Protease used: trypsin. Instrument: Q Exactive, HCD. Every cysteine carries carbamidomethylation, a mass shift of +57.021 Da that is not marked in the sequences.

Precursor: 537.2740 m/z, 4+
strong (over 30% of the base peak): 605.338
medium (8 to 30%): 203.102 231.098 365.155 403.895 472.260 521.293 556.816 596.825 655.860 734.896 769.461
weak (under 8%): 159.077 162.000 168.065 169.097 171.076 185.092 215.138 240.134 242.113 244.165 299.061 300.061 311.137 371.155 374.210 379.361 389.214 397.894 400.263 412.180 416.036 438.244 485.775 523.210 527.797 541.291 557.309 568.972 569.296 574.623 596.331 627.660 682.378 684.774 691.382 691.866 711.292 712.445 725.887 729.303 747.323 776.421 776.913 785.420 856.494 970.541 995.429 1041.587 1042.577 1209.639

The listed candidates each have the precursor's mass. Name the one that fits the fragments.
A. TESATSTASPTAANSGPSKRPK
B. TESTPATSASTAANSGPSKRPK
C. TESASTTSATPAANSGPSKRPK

Candidate C. b and y ions matched to peaks: 14 for A, 11 for B and 17 for C.

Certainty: 0.99
Interpreted peaks:
159.077  int(SA)
169.097  int(PA)
185.092  int(PS)
203.102  a2
231.098  b2
240.134  int(PAA)
242.113  int(SGP)
244.165  y2
371.155  b4-H2O
400.263  y3
403.895  y12^3+
485.775  y9^2+
521.293  y10^2+
556.816  y11^2+
596.331  y12-H2O^2+
596.825  y12-NH3^2+
605.338  y12^2+
655.860  y13^2+
682.378  y14-H2O^2+
691.382  y14^2+
712.445  y6
725.887  y15-H2O^2+
734.896  y15^2+
769.461  y7
776.421  y16-H2O^2+
776.913  y16-NH3^2+
785.420  y16^2+
856.494  y8
970.541  y9
1041.587  y10